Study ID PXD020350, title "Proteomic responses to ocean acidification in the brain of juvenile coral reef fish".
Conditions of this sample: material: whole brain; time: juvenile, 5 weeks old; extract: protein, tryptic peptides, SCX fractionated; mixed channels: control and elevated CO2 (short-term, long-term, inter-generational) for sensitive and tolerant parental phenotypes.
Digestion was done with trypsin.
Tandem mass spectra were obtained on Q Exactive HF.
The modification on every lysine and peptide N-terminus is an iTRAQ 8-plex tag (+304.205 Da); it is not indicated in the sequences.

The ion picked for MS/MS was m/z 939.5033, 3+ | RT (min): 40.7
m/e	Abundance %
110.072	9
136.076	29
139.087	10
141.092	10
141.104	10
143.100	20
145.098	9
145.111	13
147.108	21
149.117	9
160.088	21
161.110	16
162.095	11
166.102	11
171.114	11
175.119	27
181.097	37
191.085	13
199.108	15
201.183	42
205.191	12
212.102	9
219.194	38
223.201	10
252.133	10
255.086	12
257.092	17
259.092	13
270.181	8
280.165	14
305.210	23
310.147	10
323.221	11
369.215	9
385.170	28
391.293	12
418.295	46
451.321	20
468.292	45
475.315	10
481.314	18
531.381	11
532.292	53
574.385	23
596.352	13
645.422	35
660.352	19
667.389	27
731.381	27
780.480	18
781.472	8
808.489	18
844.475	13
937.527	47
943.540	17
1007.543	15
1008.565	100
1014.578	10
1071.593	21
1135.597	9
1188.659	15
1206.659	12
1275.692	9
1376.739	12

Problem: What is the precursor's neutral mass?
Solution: First m/z − 1.00728, then × 3: 2815.488 Da.

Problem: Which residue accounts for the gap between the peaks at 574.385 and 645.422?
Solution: Measured gap 71.037 versus residue mass 71.037: a match to alanine (A).

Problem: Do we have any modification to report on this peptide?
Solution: Yes. On the peptide: oxidation on M23.

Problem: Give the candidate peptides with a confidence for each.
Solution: LGVAYEAPTVATGFGAYLAQPLM(+15.99)R
Confidence: secure
Not ruled out: none

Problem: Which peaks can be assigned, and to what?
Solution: 136.076: immonium Y, 175.119: y1, 305.210: intact tag, 369.215: APTV internal, 418.295: b1, 468.292: y4-CH4SO, 475.315: b2, 532.292: y4, 574.385: b3, 596.352: y5-CH4SO, 645.422: b4, 660.352: y5, 667.389: y6-CH4SO, 731.381: y6, 808.489: b5, 844.475: y7, 937.527: b6, 943.540: y8-CH4SO, 1007.543: y8, 1008.565: b7, 1071.593: y10-CH4SO, 1135.597: y10, 1188.659: b9-H2O, 1206.659: b9

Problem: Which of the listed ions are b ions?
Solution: b1, b2, b3, b4, b5, b6, b7 and b9.

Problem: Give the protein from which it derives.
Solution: Proteasome subunit beta (A0A3Q1GPS8), residues 169 to 192.

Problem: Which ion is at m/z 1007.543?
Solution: The ion at m/z 1007.543 is y8, corresponding to the last 8 residues (YLAQPLMR), charge 1+.